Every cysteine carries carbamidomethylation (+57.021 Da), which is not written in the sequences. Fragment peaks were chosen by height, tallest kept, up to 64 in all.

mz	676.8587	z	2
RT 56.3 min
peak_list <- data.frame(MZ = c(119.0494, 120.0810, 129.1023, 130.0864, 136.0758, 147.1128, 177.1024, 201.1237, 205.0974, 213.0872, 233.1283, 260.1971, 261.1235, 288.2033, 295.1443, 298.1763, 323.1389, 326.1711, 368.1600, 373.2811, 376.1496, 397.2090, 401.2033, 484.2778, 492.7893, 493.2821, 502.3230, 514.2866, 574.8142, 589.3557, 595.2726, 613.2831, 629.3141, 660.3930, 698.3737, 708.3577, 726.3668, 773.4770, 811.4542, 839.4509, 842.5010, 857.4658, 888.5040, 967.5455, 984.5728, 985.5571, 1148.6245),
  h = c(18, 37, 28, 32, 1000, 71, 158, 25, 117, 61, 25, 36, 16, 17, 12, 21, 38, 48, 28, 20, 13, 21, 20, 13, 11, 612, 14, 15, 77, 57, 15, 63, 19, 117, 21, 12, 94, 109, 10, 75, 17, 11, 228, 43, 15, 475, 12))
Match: GFYPN(+0.98)LASEIIK
P(correct): 0.99
Other candidates: -
Modifications: deamidation on N5
Mass error: +0.4 ppm
Intensity explained: 89%
Cleavages seen: 10 of 11
Protein match: Photosystem II extrinsic protein U (psbU, Q55332)
Location: 68-79
Residues the ladder does not order: G1-F2
Interpreted peaks: 147.11 (y1) | 260.20 (y2) | 373.28 (y3) | 502.32 (y4) | 589.36 (y5) | 660.39 (y6) | 773.48 (y7) | 888.50 (y8) | 985.56 (y9) | 493.28 (y9++) | 1148.62 (y10) | 574.81 (y10++) | 205.10 (b2) | 368.16 (b3) | 129.10 (y1-H2O) | 130.09 (y1-NH3) | 967.55 (y9-H2O) | 484.28 (y9-H2O++) | 177.10 (a2) | 213.09 (int PN(+0.98)) | 233.13 (int YP-CO) | 261.12 (int YP) | 326.17 (int PN(+0.98)L) | 376.15 (int YPN(+0.98)) | 397.21 (int PN(+0.98)LA) | 401.20 (int LASE) | 613.28 (int PN(+0.98)LASE) | 120.08 (imm F) | 136.08 (imm Y)

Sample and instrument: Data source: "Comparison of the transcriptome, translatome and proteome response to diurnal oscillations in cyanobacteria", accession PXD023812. The sample material stems from Synechocystis sp. PCC 6803 substr. GT-I. The sample: strain: PCC 6803 substrain GT-I; material: cells; medium: BG-11; setting: turbidostat photobioreactor, artificial day-night light regime, 7% CO2. The protease used was trypsin. The measurements used Q Exactive HF as the mass spectrometer and HCD for fragmentation.